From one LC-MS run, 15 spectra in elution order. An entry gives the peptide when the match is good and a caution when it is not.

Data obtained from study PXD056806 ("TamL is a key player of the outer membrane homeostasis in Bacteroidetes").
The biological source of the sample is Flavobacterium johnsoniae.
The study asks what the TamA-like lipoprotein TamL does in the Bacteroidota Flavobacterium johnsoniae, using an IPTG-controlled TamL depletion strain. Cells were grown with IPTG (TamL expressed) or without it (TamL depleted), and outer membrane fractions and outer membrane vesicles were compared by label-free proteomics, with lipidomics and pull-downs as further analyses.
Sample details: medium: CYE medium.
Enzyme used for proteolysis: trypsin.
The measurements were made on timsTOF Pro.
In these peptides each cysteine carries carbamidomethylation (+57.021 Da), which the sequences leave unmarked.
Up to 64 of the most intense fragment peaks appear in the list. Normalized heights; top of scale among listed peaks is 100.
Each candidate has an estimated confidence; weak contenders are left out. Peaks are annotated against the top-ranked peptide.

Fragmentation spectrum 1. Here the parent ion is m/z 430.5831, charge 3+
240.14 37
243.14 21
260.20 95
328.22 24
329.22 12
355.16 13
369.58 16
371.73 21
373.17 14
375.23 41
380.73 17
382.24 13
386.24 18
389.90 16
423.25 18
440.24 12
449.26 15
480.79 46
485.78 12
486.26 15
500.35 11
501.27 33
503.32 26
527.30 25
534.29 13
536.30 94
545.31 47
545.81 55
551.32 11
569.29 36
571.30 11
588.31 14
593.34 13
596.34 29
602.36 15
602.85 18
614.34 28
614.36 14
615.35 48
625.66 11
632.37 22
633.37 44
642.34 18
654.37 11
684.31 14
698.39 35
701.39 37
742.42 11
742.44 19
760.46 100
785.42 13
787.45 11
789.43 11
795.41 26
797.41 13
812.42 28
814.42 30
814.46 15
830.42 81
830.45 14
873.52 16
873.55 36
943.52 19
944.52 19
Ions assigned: {"y6": 760.46, "y2": 260.20, "y9-H2O++": 536.30, "y9++ 13C": 545.81, "y9++": 545.31, "y8++": 480.79, "y3": 375.23, "y7": 873.55, "internal-KEKD": 501.27, "y5-H2O": 614.34, "y4": 503.32, "y5": 632.37, "y6-H2O++": 371.73, "y6-H2O": 742.44, "y6++": 380.73, "b8-H2O++": 449.26, "y10-NH3++": 593.34, "internal-SLK": 329.22}
Top candidate: SLESLKEKDLK
Confidence: 99%
Molecular formula: C56H100N14O20
Calculated monoisotopic mass: 1288.7238 Da
Precursor error: +2.8 ppm
Explained intensity: 43%
Cleavages seen: 8 of 10
Observed mass: 1288.727 Da

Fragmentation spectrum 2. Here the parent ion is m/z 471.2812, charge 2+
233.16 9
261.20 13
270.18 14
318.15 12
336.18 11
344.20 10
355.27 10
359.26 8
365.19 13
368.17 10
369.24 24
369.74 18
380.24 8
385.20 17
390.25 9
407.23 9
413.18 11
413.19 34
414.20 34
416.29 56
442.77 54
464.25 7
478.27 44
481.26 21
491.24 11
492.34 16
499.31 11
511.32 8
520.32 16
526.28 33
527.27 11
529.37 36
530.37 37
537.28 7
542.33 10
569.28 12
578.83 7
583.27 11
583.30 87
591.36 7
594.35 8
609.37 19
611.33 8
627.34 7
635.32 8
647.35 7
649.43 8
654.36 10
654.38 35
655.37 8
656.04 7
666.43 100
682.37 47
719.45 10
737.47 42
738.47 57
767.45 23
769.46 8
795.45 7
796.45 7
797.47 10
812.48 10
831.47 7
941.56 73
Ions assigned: {"y6": 666.43, "b6": 583.30, "precursor": 941.56, "y4": 416.29, "y8++": 442.77, "b7": 682.37, "y7": 737.47, "y5": 529.37, "b4": 413.19, "b5": 526.28, "y7++": 369.24, "a8": 767.45, "a4": 385.20, "y3": 359.26, "b8 13C": 796.45, "b8": 795.45}
Top candidate: GFAHIGVLK
Confidence: 99%
Molecular formula: C45H72N12O10
Calculated monoisotopic mass: 940.5494 Da
Precursor error: -1.7 ppm
Explained intensity: 50%
Cleavages seen: 8 of 8
Observed mass: 940.548 Da

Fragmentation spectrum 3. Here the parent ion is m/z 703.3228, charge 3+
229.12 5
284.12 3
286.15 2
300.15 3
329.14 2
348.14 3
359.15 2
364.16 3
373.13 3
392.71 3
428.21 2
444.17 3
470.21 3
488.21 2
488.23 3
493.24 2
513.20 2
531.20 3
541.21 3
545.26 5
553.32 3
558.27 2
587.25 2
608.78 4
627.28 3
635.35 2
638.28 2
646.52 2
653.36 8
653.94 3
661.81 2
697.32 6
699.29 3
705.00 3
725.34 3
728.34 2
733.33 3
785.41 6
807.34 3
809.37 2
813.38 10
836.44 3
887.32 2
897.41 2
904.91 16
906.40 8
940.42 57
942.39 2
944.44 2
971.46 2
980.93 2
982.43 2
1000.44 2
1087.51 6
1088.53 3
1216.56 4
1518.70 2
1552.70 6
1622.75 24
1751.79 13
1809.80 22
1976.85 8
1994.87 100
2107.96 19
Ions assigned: {"y19": 1994.87, "y18++": 940.42, "y15": 1622.75, "precursor": 2107.96, "y17++": 904.91, "y16": 1751.79, "y19-H2O": 1976.85, "y6": 653.36, "precursor-H2O+++": 697.32, "y10": 1087.51, "b2": 229.12, "y11": 1216.56, "y11++": 608.78, "b3": 300.15, "y7++": 392.71, "internal-DAGE": 373.13, "y6-H2O": 635.35, "internal-AGEA": 329.14}
Top candidate: IDAGEASTFESTDMTGYKGK
Confidence: 90%
Molecular formula: C89H138N22O35S
Calculated monoisotopic mass: 2106.9416 Da
Precursor error: +2.4 ppm
Explained intensity: 64%
Cleavages seen: 9 of 19
Observed mass: 2106.947 Da

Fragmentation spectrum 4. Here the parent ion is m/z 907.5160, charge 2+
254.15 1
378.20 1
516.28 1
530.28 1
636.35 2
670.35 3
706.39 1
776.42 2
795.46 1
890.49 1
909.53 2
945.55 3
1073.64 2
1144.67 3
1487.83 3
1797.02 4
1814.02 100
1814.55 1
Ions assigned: {"precursor": 1814.02, "b7": 670.35, "y11": 1144.67, "y9": 945.55, "y15": 1487.83, "y6": 636.35, "y10": 1073.64, "b16-NH3++": 776.42}
Top candidate: INVNGTAAKPVIMTASVK
Confidence: 90%
Molecular formula: C79H140N22O24S
Calculated monoisotopic mass: 1813.0132 Da
Precursor error: +2.4 ppm
Explained intensity: 89%
Cleavages seen: 5 of 17
Observed mass: 1813.017 Da

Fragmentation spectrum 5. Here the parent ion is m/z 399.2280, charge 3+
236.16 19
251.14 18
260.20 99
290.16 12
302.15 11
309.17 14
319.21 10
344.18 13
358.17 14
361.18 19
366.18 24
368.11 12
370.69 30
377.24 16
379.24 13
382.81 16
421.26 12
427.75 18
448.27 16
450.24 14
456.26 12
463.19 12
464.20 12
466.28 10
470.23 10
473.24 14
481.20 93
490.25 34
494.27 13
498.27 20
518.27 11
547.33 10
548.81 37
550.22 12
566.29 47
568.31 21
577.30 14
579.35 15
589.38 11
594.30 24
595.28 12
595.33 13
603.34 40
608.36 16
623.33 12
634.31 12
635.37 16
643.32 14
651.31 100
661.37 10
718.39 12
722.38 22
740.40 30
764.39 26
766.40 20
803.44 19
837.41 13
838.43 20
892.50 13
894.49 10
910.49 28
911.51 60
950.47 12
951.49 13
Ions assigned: {"y2": 260.20, "internal-HLDD": 481.20, "y5": 603.34, "y10++": 548.81, "y4": 490.25, "y6": 740.40, "y8": 910.49, "internal-HLD": 366.18, "y6-H2O": 722.38, "b8-H2O": 803.44, "y8-H2O": 892.50, "internal-GIHL": 421.26}
Top candidate: VSVGIHLDDLK
Confidence: 99%
Molecular formula: C53H90N14O17
Calculated monoisotopic mass: 1194.6608 Da
Precursor error: +1.1 ppm
Explained intensity: 33%
Cleavages seen: 6 of 10
Observed mass: 1194.662 Da

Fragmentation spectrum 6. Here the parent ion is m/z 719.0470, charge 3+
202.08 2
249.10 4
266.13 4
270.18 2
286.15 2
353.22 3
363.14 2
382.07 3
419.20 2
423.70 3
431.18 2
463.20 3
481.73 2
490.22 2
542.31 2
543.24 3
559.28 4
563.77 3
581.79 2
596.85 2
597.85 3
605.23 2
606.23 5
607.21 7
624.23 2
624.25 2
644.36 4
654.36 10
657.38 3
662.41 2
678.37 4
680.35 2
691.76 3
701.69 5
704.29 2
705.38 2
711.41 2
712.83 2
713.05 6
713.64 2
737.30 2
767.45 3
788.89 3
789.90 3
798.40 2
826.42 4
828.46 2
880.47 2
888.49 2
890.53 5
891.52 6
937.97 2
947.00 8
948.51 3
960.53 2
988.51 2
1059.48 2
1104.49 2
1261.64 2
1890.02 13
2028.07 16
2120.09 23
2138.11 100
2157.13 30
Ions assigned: {"y17": 1890.02, "precursor-H2O+++": 713.05, "b5-NH3": 606.23, "y8": 890.53, "b2": 266.13, "b2-NH3": 249.10, "b14-H2O++": 788.89, "y6": 662.41, "b3-NH3": 363.14, "b4-H2O": 490.22, "y11++": 596.85, "y16++": 888.49}
Top candidate: QHNQDLINSSKDLTVLTTK
Confidence: 90%
Molecular formula: C91H155N27O33
Calculated monoisotopic mass: 2154.1281 Da
Precursor error: -4.1 ppm
Explained intensity: 14%
Cleavages seen: 5 of 18
Observed mass: 2154.119 Da

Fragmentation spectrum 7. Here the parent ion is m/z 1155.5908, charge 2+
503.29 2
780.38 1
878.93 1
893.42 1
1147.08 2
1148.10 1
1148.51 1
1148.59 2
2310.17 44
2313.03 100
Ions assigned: {"precursor": 2310.17, "y4": 503.29, "precursor-NH3++": 1147.08, "b8-NH3": 893.42, "y15++": 878.93}
Top candidate: QTNPIQNNTLENNNIVLDQK
Confidence: 60%
Other candidates: something unlisted [40%]
Observed mass: 2309.167 Da

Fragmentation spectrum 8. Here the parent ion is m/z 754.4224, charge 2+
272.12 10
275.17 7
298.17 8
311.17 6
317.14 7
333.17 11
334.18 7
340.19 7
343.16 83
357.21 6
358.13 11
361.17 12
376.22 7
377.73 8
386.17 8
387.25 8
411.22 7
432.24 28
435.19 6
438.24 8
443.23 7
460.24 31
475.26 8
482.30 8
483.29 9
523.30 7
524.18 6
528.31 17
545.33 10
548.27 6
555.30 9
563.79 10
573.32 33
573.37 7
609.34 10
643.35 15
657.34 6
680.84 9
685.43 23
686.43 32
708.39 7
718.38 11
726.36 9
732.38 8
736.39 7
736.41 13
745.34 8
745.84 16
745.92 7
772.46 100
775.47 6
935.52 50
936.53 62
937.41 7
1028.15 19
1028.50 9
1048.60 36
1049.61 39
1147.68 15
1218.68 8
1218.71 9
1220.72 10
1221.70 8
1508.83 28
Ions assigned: {"y8": 772.46, "b4-H2O": 343.16, "y9": 935.52, "y10": 1048.60, "b6": 573.32, "b5": 460.24, "y7": 685.43, "y11": 1147.68, "b4": 361.17, "b7-H2O": 718.38, "a6": 545.33, "b3-H2O": 272.12, "y12": 1218.71, "b6-H2O": 555.30, "y8-H2O++": 377.73, "precursor-NH3++": 745.92, "y3": 275.17, "b7": 736.39, "internal-YSPS": 435.19}
Top candidate: TSTAVIYSPSLIAGK
Confidence: 99%
Molecular formula: C68H114N16O22
Calculated monoisotopic mass: 1506.8294 Da
Precursor error: +0.6 ppm
Explained intensity: 46%
Cleavages seen: 7 of 14
Observed mass: 1506.830 Da

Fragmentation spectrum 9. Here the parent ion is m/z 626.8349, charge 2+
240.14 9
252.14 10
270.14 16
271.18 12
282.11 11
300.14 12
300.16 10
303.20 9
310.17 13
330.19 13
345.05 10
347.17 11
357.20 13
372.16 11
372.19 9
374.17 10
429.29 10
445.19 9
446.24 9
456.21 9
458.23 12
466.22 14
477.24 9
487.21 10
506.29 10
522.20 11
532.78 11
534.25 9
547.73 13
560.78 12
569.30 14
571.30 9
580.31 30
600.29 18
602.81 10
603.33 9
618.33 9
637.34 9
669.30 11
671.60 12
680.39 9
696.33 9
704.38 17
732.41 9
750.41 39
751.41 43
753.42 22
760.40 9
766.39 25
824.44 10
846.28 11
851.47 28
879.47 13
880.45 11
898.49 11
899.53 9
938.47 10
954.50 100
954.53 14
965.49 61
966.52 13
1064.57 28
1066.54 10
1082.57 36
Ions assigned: {"y9": 954.50, "y7": 750.41, "y11": 1082.57, "y5": 580.31, "y8-NH3": 880.45, "y3": 303.20, "precursor-NH3++": 618.33}
Top candidate: GLGAGFGINYVGK
Confidence: 90%
Molecular formula: C58H89N15O16
Calculated monoisotopic mass: 1251.6612 Da
Precursor error: -4.7 ppm
Explained intensity: 23%
Cleavages seen: 5 of 12
Observed mass: 1251.655 Da

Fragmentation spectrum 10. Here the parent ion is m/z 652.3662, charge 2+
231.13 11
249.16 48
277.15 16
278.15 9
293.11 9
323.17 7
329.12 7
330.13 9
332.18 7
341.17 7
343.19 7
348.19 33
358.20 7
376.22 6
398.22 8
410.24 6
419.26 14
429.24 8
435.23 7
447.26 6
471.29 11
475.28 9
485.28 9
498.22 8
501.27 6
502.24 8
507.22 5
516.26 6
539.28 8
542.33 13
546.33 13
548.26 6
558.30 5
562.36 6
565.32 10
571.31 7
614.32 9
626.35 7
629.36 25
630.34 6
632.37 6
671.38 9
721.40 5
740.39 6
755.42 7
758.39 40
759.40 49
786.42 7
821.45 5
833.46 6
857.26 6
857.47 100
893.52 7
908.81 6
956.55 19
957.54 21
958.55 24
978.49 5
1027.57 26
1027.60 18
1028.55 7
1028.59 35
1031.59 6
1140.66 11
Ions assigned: {"y8": 857.47, "a2": 249.16, "y7": 758.39, "b3": 348.19, "y10": 1027.57, "y6": 629.36, "y9": 956.55, "b2": 277.15, "a4": 419.26, "b5": 546.33, "y5": 542.33, "y4": 471.29, "y11": 1140.66, "y8++": 429.24, "y3": 358.20, "y7-H2O": 740.39, "b8": 833.46, "b4": 447.26}
Top candidate: YLAVVESALNPK
Confidence: 99%
Molecular formula: C60H98N14O18
Calculated monoisotopic mass: 1302.7184 Da
Precursor error: -0.4 ppm
Explained intensity: 48%
Cleavages seen: 9 of 11
Observed mass: 1302.718 Da

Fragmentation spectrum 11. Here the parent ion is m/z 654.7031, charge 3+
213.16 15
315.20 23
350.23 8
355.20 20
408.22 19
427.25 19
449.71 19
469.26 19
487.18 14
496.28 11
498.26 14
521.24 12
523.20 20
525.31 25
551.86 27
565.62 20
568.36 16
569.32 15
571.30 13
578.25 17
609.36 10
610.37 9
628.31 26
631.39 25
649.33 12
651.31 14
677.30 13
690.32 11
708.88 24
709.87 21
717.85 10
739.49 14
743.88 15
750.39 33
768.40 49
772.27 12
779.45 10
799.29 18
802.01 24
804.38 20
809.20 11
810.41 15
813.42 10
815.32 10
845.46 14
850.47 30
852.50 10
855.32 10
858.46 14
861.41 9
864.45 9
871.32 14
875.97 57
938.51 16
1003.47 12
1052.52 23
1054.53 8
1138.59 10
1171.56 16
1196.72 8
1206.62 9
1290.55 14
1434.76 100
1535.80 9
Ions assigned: {"y13": 1434.76, "y14++": 768.40, "y7": 850.47, "y13-H2O++": 708.88, "y9": 1052.52, "y8++": 469.26, "b2": 213.16, "y15-NH3++": 810.41, "y14": 1535.80, "y11-H2O": 1206.62}
Top candidate: IVLTTPLTADSPINEHLK
Confidence: 90%
Molecular formula: C88H148N22O28
Calculated monoisotopic mass: 1961.0833 Da
Precursor error: +2.1 ppm
Explained intensity: 25%
Cleavages seen: 6 of 17
Observed mass: 1961.087 Da

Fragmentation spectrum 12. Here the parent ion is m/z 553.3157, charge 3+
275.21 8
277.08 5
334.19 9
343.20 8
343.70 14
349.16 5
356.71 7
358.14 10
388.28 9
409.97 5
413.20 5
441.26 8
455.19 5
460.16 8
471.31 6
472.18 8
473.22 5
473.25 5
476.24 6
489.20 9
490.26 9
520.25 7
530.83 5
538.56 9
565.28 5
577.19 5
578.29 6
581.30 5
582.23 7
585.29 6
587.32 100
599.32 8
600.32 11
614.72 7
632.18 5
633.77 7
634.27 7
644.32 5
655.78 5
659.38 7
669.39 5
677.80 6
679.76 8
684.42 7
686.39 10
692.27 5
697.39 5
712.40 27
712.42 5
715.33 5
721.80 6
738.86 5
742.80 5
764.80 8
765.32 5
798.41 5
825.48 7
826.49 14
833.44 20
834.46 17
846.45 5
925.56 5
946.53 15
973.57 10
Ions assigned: {"y5": 587.32, "b6": 712.40, "y7": 833.44, "y8": 946.53, "y6++": 343.70, "y6": 686.39, "internal-DNQ": 358.14, "y4": 490.26, "b5": 599.32, "b6++": 356.71, "b7": 825.48, "b5-H2O": 581.30, "internal-PSLD": 413.20}
Top candidate: KIDNQILFVPSLDR
Confidence: 90%
Molecular formula: C75H124N20O22
Calculated monoisotopic mass: 1656.9199 Da
Precursor error: +3.2 ppm
Explained intensity: 41%
Cleavages seen: 6 of 13
Observed mass: 1656.925 Da

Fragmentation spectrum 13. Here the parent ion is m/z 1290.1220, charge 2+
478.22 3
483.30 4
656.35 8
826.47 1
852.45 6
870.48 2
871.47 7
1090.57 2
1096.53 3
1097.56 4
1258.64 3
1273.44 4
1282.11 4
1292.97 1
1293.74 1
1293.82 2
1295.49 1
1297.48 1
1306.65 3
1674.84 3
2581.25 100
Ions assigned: {"b7": 656.35, "b9-H2O": 852.45, "b13": 1258.64, "b9": 870.48}
Top candidate: GM[Oxidation]LAPGITLPGSFGQSAAQTNSGNMR
Confidence: 60%
Other candidates: something unlisted [40%]
Observed mass: 2578.229 Da

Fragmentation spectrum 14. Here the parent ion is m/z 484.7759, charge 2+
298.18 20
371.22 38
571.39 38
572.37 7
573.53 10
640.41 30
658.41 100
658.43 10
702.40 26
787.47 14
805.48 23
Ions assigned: {"y6": 658.41, "y6-H2O": 640.41, "y7": 805.48, "y7-H2O": 787.47}
Top candidate: YFGDLLIK
Confidence: 90%
Molecular formula: C48H73N9O12
Calculated monoisotopic mass: 967.5379 Da
Precursor error: -0.6 ppm
Explained intensity: 53%
Cleavages seen: 2 of 7
Observed mass: 967.537 Da

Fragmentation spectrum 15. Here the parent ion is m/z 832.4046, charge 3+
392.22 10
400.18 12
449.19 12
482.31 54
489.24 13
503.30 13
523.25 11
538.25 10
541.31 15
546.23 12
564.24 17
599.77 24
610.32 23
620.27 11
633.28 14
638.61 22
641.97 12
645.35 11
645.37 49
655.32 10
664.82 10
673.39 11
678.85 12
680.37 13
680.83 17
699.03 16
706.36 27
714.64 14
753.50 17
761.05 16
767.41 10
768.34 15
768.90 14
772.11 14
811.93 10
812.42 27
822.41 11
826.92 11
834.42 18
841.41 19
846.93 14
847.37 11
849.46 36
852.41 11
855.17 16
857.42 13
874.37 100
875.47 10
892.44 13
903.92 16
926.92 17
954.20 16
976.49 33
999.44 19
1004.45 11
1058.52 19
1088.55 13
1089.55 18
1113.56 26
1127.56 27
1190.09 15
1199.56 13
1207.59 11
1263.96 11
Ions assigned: {"b10": 874.37, "y4": 482.31, "y5": 645.37, "y7": 849.46, "y13++": 706.36, "y9": 1127.56, "y22++": 1088.55, "y17++": 875.47}
Top candidate: GFDPGASNGAPIGGGIDYGFYPIPR
Confidence: 90%
Molecular formula: C115H163N29O34
Calculated monoisotopic mass: 2494.1917 Da
Precursor error: +0.1 ppm
Explained intensity: 27%
Cleavages seen: 8 of 24
Observed mass: 2494.192 Da